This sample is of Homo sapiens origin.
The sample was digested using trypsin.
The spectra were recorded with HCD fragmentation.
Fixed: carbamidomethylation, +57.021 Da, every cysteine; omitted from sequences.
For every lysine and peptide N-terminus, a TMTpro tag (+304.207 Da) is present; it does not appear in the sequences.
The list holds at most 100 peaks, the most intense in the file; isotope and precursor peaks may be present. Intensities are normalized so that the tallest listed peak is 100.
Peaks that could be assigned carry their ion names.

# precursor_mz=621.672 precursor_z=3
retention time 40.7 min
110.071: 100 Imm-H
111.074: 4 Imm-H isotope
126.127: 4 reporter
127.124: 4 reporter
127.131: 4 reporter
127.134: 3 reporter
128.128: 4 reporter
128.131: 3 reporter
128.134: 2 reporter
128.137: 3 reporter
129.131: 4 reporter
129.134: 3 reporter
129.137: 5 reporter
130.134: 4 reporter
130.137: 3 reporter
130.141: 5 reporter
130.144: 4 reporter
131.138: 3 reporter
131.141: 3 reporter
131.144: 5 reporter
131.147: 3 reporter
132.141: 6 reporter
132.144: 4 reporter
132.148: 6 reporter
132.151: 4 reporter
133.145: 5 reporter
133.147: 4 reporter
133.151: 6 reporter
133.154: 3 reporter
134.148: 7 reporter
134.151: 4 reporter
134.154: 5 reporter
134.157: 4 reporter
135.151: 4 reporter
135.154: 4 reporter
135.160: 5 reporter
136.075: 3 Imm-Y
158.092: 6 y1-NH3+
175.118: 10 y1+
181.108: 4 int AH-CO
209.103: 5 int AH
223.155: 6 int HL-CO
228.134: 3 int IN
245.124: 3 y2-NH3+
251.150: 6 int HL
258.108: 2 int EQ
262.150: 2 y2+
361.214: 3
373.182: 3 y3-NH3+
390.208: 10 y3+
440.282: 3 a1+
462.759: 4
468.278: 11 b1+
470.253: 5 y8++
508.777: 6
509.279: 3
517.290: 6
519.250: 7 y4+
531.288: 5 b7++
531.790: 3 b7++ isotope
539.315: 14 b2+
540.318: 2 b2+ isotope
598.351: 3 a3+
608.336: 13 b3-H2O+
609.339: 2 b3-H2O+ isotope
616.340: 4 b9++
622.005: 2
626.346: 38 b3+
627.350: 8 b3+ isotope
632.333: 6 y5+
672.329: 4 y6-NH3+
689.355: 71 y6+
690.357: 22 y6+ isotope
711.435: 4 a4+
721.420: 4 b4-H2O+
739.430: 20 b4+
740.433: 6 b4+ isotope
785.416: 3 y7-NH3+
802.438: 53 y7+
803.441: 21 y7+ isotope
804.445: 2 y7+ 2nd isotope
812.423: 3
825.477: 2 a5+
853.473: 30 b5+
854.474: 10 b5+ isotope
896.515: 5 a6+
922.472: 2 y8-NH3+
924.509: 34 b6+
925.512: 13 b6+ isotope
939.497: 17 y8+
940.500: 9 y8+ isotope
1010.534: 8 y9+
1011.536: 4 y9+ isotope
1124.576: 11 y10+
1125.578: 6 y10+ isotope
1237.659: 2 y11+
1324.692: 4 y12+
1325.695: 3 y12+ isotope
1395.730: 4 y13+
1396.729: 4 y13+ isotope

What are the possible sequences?
YASINAHLGIEQSR (confidence 0.99)

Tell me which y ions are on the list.
y1, y2, y3, y4, y5, y6, y7, y8, y9, y10, y11, y12 and y13.

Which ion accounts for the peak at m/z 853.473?
m/z: 853.473 | Ion: b5+ | Description: the first 5 residues (YASIN), charge 1+

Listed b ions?
b1, b2, b3, b4, b5, b6, b7 and b9.